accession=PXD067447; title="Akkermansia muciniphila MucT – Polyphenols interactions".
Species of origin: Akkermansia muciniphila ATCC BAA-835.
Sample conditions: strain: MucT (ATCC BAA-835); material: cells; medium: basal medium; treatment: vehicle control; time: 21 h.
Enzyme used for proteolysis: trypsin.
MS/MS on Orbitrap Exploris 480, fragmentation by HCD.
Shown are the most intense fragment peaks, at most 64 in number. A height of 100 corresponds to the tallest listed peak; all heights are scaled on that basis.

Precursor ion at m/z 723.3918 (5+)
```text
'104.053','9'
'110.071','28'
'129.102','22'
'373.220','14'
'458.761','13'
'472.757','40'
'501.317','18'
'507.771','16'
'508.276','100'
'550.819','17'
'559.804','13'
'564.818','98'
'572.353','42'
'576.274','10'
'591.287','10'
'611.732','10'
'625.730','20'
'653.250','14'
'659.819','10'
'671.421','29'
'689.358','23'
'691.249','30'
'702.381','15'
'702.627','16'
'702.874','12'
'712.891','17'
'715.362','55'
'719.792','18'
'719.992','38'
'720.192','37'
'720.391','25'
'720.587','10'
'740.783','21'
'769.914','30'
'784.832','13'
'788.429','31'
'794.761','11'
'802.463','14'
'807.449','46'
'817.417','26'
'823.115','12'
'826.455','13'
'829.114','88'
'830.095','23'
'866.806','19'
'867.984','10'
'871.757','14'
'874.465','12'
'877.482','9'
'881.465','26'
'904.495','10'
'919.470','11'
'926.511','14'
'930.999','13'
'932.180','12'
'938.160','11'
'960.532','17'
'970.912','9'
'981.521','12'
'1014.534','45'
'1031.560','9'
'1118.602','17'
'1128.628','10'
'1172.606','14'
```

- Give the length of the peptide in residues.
  A total of 35 residues.

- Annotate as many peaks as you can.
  [(373.220, "y3"), (501.317, "y4"), (572.353, "y5"), (671.421, "y6"), (802.463, "y7"), (960.532, "y9"), (1031.560, "y10"), (1118.602, "y11"), (559.804, "y11^2"), (817.417, "y16^2"), (881.465, "y17^2"), (930.999, "y18^2"), (981.521, "y19^2"), (829.114, "y25^3"), (866.806, "y26^3"), (807.449, "b7"), (472.757, "b8^2"), (508.276, "b9^2"), (1128.628, "b10"), (564.818, "b10^2"), (712.891, "b14^2"), (769.914, "b15^2"), (826.455, "b16^2"), (926.511, "b18^2"), (794.761, "b23^3"), (1014.534, "b30^3"), (507.771, "y10-17^2"), (719.792, "prec-18^5"), (719.992, "prec-17^5"), (104.053, "immonium M"), (110.071, "immonium H"), (720.192, "prec-17^5 M+1"), (720.391, "prec-17^5 M+2"), (720.587, "prec-17^5 M+3")]

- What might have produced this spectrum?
  TREVLAHHAIPAGANLTVKDGETISAGTMVAKTPR
Conf.: near certain

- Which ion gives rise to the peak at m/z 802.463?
  Peak at m/z 802.463, assigned y7: the last 7 residues (MVAKTPR), charge 1+.

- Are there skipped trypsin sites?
  Missed after R2, K19 and K32; count 3.